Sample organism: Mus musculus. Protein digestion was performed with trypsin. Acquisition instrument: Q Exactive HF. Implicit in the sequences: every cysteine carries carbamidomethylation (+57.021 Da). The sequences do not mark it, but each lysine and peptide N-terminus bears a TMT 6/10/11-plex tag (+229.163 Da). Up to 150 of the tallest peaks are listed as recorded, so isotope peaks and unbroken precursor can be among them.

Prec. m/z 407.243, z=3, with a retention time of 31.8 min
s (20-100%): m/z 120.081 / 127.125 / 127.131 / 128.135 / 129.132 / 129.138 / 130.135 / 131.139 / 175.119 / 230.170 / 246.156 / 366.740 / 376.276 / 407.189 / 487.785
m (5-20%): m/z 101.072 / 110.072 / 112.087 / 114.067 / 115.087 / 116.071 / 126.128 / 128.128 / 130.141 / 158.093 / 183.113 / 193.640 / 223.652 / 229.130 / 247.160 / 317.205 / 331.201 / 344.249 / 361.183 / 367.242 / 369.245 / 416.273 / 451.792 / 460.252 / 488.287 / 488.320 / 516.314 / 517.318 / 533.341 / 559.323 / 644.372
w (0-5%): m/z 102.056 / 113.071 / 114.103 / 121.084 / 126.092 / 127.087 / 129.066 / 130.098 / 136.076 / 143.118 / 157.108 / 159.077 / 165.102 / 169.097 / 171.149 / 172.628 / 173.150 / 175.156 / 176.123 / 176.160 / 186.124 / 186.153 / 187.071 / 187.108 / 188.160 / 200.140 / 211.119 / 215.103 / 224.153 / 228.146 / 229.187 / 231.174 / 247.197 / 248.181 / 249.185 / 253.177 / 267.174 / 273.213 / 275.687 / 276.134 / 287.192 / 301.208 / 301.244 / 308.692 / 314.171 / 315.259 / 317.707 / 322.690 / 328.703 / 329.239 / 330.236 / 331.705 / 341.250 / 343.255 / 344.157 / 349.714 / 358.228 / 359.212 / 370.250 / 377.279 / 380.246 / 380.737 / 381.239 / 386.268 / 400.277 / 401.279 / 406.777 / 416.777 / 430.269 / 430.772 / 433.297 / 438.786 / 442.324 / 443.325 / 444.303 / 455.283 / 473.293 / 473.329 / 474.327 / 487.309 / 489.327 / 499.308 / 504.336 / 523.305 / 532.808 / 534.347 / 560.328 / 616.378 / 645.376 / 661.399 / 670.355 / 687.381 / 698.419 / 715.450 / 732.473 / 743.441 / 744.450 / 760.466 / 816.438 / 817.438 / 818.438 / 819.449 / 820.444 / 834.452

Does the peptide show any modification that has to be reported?
No, nothing to report.

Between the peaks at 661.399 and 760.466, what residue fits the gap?
Between the peaks lies a gap of 99.067, matching valine (V), for which the residue mass is 99.068.

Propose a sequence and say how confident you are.
1. RFQVVDAR: firm

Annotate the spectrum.
175.119 y1 | 246.156 y2 | 361.183 y3 | 460.252 y4 | 559.323 y5 | 687.381 y6 | 834.452 y7 | 386.268 b1 | 193.640 b1 2+ | 533.341 b2 | 267.174 b2 2+ | 661.399 b3 | 331.201 b3 2+ | 760.466 b4 | 380.737 b4 2+ | 430.269 b5 2+ | 487.785 b6 2+ | 523.305 b7 2+ | 157.108 y1-H2O | 158.093 y1-NH3 | 228.146 y2-H2O | 229.130 y2-NH3 | 344.157 y3-NH3 | 670.355 y6-NH3 | 816.438 y7-H2O | 516.314 b2-NH3 | 644.372 b3-NH3 | 322.690 b3-NH3 2+ | 743.441 b4-NH3 | 732.473 a4 | 159.077 int DA-CO | 187.071 int DA | 187.108 int VD-CO | 215.103 int VD | 276.134 int FQ | 314.171 int VVD | 101.072 Q immonium | 112.087 R-NH3 immonium | 120.081 F immonium | 230.170 cleaved tag | 126.128 reporter ion | 127.125 reporter ion | 127.131 reporter ion | 128.128 reporter ion | 128.135 reporter ion | 129.132 reporter ion | 129.138 reporter ion | 130.135 reporter ion | 130.141 reporter ion | 131.139 reporter ion | 121.084 F immonium iso1 | 176.123 y1 iso1 | 231.174 cleaved tag iso1 | 247.160 y2 iso1 | 331.705 b3 2+ iso1 | 381.239 b4 2+ iso1 | 430.772 b5 2+ iso1 | 488.287 b6 2+ iso1 | 517.318 b2-NH3 iso1 | 534.347 b2 iso1 | 560.328 y5 iso1 | 645.376 b3-NH3 iso1 | 744.450 b4-NH3 iso1

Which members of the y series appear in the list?
y1, y2, y3, y4, y5, y6 and y7.

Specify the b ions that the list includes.
b1, b2, b3, b4, b5, b6 and b7.